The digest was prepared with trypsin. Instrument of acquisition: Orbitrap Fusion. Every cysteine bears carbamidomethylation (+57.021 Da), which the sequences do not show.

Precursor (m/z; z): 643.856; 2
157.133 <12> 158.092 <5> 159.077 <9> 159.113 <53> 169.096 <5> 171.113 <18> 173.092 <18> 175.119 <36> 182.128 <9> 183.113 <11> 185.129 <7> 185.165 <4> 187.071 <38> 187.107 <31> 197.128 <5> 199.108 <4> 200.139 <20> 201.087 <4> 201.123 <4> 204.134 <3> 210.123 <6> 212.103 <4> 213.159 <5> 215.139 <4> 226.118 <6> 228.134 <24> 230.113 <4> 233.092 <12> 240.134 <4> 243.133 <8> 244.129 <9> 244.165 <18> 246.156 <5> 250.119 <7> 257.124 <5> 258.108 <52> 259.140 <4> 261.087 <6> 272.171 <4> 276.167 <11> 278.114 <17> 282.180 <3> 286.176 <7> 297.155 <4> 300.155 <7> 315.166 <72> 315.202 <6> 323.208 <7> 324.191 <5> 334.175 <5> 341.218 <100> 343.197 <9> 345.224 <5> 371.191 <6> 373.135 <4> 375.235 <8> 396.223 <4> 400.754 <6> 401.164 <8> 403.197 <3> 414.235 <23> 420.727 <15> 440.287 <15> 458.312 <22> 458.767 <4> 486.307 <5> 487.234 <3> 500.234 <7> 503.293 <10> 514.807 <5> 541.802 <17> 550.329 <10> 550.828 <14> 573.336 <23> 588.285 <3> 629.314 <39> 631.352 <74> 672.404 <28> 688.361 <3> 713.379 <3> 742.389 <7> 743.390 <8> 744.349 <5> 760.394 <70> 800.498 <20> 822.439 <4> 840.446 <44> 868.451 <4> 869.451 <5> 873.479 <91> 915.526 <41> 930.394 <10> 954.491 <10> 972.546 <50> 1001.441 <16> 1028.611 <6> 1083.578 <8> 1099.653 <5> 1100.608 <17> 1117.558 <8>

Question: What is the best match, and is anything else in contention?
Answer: SVQVLEGAQVTR, probability 99%

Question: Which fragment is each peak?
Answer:
| m/z | ion |
|---|---|
| 158.092 | y1-17 |
| 159.113 | a2 |
| 169.096 | b2-18 |
| 175.119 | y1 |
| 187.107 | b2 |
| 257.124 | internal-GAQ |
| 258.108 | internal-EGA |
| 259.140 | y2-17 |
| 276.167 | y2 |
| 297.155 | b3-18 |
| 300.155 | internal-LEG |
| 315.166 | b3 |
| 371.191 | internal-LEGA |
| 375.235 | y3 |
| 396.223 | b4-18 |
| 414.235 | b4 |
| 503.293 | y4 |
| 541.802 | y10-18^2 |
| 631.352 | y6 |
| 713.379 | b7 |
| 742.389 | y7-18 |
| 760.394 | y7 |
| 873.479 | y8 |
| 972.546 | y9 |
| 1083.578 | y10-17 |
| 1100.608 | y10 |
Likely co-fragmented peptide: AVYNPTSDVPPK/2 at m/z 644.33, with b2 171.113, y2 244.165, b3 334.175, y3 341.218, y4 440.287, y7 743.390, y8 840.446, y9 954.491, y10 1117.558